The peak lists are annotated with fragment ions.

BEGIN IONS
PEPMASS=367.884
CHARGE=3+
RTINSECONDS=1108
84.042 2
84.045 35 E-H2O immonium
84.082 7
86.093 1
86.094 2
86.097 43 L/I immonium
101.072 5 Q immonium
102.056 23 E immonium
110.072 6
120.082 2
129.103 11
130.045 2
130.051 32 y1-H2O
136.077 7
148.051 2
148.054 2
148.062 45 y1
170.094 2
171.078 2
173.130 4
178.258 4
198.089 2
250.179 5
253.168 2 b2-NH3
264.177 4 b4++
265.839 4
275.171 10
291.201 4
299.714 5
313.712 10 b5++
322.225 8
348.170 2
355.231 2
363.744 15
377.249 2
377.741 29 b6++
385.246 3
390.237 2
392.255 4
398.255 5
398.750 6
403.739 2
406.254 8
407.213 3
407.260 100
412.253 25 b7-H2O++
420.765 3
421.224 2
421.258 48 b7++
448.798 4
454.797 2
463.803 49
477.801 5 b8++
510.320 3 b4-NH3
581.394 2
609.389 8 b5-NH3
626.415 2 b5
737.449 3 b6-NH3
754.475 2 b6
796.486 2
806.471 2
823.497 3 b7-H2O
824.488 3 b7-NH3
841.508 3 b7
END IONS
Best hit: LRRTVQSLE
Chance of being right: 99%
Modifications: none; Calculated monoisotopic mass: 1100.6302 Da; Share of listed intensity explained: 52%; Source protein: Keratin, type I cytoskeletal 18 (KRT18, P05783); Taxon: Homo sapiens

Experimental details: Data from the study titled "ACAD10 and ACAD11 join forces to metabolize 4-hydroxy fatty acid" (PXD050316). Sample species: Homo sapiens. Recorded for this sample: material: cell lysate affinity pull-down; extract: anti-HA pull-down. The proteins were cleaved with Glu-C. MS2 spectra: HCD, acquired on Orbitrap Fusion Lumos.